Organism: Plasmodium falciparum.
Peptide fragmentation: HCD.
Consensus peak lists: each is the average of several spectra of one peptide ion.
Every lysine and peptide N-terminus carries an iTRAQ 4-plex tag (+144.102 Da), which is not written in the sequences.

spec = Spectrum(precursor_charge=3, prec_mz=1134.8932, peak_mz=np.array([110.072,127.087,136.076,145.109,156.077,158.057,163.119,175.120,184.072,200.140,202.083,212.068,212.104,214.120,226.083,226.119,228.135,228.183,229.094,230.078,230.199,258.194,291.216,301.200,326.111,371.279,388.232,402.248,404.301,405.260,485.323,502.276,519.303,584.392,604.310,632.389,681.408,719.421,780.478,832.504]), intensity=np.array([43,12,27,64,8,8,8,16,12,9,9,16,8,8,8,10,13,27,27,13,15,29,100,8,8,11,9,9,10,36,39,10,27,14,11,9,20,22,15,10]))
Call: LINVEGGNNQDDNKYNS[Phospho]NNVISINNK
P(correct): 70%
Runners-up: LINVEGGNNQDDNKY[Phospho]NSNNVISINNK 20%
Protein match: Probable inorganic pyrophosphatase (MAL3P6.3, O77392)
Annotated peaks (first sequence):
* 136.076 = Y immonium
* 145.109 = intact tag
* 200.140 = internal-IN-CO
* 202.083 = internal-DN-CO
* 214.120 = internal-NV
* 228.135 = internal-IN
* 229.094 = internal-NN
* 230.078 = internal-DN
* 230.199 = a(1)
* 258.194 = b(1)
* 291.216 = y(1)
* 371.279 = b(2)
* 388.232 = y(2)-NH3
* 405.260 = y(2)
* 485.323 = b(3)
* 502.276 = y(3)-NH3
* 519.303 = y(3)
* 584.392 = b(4)
* 632.389 = y(4)
* 719.421 = y(5)
* 832.504 = y(6)